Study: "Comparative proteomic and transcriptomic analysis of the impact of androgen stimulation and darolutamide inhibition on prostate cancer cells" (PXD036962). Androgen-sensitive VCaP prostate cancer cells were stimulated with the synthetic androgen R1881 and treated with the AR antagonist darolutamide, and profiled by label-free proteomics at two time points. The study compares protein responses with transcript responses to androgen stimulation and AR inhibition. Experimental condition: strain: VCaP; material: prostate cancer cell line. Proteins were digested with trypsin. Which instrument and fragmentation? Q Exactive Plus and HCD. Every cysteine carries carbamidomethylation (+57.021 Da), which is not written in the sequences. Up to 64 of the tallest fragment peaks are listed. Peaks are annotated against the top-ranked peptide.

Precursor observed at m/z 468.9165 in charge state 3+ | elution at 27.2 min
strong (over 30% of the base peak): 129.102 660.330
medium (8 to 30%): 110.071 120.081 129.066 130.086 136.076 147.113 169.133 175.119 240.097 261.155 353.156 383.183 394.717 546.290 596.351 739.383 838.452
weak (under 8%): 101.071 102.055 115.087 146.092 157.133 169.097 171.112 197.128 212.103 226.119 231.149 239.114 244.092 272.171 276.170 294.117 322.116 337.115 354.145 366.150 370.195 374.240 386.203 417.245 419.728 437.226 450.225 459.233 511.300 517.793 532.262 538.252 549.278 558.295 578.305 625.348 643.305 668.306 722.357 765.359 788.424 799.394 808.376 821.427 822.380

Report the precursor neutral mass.
Computed: 1403.728 Da. Method: (m/z − 1.00728) × 3.

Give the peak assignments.
y1 +K = 147.113; y3 +GG = 261.155; y4 +I = 374.240; y5 +H = 511.300; y6 +N = 625.348; y7 +N = 739.383; y7²⁺ = 370.195; y8 +V = 838.452; y8²⁺ = 419.728; y10²⁺ +PV = 517.793; y1-H2O = 129.102; y1-NH3 = 130.086; y7-NH3 = 722.357; y8-NH3 = 821.427; b2-H2O = 239.114; b2-NH3 = 240.097; b3-H2O = 353.156; b3-NH3 = 354.145; b5-H2O = 549.278; a1 = 101.071; int. NNH = 366.150; immonium H = 110.071

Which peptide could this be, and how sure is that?
QQNPVVNNHIGGK [confident]
Further peaks fit a co-eluting peptide: FKNELER (2+, m/z 468.25): y1 = 175.119; b2 = 276.170; y3 = 417.245; y4 = 546.290; y5 = 660.330; y6 = 788.424